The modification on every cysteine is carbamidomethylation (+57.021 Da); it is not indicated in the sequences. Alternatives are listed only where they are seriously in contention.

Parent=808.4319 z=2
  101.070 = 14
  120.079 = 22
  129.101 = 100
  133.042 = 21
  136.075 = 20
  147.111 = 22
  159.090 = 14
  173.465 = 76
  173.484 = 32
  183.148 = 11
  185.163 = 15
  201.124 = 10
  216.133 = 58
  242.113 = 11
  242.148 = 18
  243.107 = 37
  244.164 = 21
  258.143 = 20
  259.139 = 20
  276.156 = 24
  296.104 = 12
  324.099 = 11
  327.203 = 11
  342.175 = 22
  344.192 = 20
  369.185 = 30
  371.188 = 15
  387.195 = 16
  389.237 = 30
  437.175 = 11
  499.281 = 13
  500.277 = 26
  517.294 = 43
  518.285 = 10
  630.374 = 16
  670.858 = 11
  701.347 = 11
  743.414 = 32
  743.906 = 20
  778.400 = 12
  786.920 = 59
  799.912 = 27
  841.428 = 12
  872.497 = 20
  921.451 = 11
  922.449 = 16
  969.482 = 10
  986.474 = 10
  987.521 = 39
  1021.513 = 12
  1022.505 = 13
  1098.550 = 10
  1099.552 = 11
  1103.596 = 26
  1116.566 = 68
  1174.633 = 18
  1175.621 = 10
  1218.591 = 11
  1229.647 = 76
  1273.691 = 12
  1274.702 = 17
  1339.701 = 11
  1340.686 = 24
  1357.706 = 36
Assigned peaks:
| m/z | ion |
|---|---|
| 101.070 | imm(Q) |
| 129.101 | y1-18 |
| 147.111 | y1 |
| 242.113 | b2-17 |
| 242.148 | int. QL |
| 258.143 | y2-18 |
| 259.139 | b2 |
| 276.156 | y2 |
| 369.185 | b3-18 |
| 371.188 | int. QLE |
| 387.195 | b3 |
| 389.237 | y3 |
| 499.281 | y4-18 |
| 500.277 | b4 |
| 517.294 | y4 |
| 630.374 | y5 |
| 670.858 | b11^2+ |
| 743.414 | y12^2+ |
| 799.912 | precursor-17^2+ |
| 872.497 | y7 |
| 986.474 | b8 |
| 987.521 | y8 |
| 1098.550 | y9-18 |
| 1099.552 | b9 |
| 1116.566 | y9 |
| 1229.647 | y10 |
| 1339.701 | y11-18 |
| 1340.686 | b11 |
| 1357.706 | y11 |
Candidates, best first:
  [+43.0058]-SKQLEDELIQLEK [0.80]
  anything else [0.20]

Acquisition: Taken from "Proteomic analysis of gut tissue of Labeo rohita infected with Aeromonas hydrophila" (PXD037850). Taxonomy: Labeo rohita. Experimental condition: material: intestine tissue; treatment: vehicle (PBS injection); time: 48 hours post infection. Enzyme used for proteolysis: trypsin. The measurements used Orbitrap Fusion as the mass spectrometer and HCD for fragmentation.